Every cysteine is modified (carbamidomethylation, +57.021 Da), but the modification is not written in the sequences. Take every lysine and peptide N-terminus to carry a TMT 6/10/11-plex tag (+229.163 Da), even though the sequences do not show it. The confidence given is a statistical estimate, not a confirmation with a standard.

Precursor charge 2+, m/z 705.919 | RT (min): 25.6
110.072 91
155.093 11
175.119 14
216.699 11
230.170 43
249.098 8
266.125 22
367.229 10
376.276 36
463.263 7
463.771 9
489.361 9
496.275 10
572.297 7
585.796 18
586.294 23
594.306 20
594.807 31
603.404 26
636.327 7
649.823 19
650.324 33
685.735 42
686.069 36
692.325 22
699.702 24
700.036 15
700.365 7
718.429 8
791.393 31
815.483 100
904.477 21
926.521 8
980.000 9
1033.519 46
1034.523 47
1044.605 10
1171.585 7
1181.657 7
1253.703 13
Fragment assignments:
ion	m/z
y1 +R	175.119
y9	1044.605
b1 +H	367.229
b2 +E	496.275
immonium H	110.072
whole tag	230.170
Ranked matches:
1) HEILLSQSVR (strong)
PTMs: only the fixed ones
Calculated monoisotopic mass: 1409.8194 Da
Bond coverage: 3 of 9
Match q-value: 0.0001
Source protein: Delta-1-pyrroline-5-carboxylate synthase (Aldh18a1, A0A8I6AAN3)
Position in protein: 129-138
Species: Rattus norvegicus
Neutral mass: 1409.823 Da
Apparently also in the isolation window: SCSQVLEHQPDNIK (3+), giving y1 376.276, y2 489.361, y3 603.404, b4 692.325, y4 718.429, b5 791.393, y5 815.483, b6 904.477, b7 1033.519

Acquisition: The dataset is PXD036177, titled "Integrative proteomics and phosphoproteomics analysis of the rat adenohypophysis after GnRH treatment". Sample from Rattus norvegicus. Sample details: material: adenohypophysis; multiplexed conditions: negative control and GnRH (gonadorelin) treated. Digestion: trypsin. Tandem mass spectra were obtained on Q Exactive HF by means of HCD fragmentation.